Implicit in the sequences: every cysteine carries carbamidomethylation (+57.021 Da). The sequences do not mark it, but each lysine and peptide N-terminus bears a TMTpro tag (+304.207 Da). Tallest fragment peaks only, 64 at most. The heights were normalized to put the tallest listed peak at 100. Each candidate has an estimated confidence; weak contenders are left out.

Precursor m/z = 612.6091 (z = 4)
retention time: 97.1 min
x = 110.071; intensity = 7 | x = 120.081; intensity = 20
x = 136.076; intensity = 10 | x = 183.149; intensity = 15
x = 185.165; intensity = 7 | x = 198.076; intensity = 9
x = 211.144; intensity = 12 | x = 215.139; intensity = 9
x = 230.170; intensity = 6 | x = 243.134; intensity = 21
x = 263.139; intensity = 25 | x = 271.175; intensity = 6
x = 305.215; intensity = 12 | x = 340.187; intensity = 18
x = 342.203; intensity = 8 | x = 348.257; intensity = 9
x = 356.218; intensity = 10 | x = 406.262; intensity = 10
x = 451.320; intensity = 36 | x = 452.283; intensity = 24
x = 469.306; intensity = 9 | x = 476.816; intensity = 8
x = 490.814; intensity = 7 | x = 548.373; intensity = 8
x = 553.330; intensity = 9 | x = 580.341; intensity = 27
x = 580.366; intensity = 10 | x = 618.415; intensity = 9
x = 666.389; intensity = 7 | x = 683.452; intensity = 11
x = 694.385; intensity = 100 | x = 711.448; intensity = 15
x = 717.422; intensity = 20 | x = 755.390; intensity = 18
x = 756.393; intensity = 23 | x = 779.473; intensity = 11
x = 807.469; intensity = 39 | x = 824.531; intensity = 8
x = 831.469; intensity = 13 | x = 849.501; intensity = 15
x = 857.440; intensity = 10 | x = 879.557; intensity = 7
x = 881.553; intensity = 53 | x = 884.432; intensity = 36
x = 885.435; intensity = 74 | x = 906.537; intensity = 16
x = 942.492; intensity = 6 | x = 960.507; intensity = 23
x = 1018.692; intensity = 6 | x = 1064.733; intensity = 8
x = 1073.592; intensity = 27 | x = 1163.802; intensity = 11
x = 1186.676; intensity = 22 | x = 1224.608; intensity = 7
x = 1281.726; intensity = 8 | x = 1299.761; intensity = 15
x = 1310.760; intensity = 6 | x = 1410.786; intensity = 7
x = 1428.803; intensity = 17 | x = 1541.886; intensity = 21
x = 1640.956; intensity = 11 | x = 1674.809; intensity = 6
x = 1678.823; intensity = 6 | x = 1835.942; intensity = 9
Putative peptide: FQNIVIEILIENHEK
Certainty: 99%
Modifications: only the fixed ones | Elemental formula: C100[13C]14H185N23[15N]4O31 | Explained intensity: 52% | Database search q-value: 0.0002 | Observed mass: 2446.407 Da | Residues whose order the peaks leave open: none
What each peak is: 110.071 (imm(H)), 120.081 (imm(F)), 215.139 (internal-IE-CO), 243.134 (internal-IE), 305.215 (cleaved tag), 342.203 (internal-VIE), 356.218 (internal-IEI), 451.320 (y1), 452.283 (b1), 469.306 (internal-IEIL), 580.341 (b2), 580.366 (y2), 666.389 (a3), 694.385 (b3), 717.422 (y3), 779.473 (a4), 807.469 (b4), 831.469 (y4), 906.537 (b5), 942.492 (y5-H2O), 960.507 (y5), 1073.592 (y6), 1186.676 (y7), 1299.761 (y8), 1410.786 (y9-H2O), 1428.803 (y9), 1541.886 (y10), 1640.956 (y11)

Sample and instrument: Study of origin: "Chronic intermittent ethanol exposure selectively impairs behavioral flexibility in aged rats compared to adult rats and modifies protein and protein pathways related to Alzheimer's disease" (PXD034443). This sample is of Rattus norvegicus origin. The sample: material: hippocampus; time: aged (70 weeks old at start); tmt mix: ethanol gavage and water gavage rats; fraction: 12. Digestion: trypsin. Instrument used: Q Exactive HF.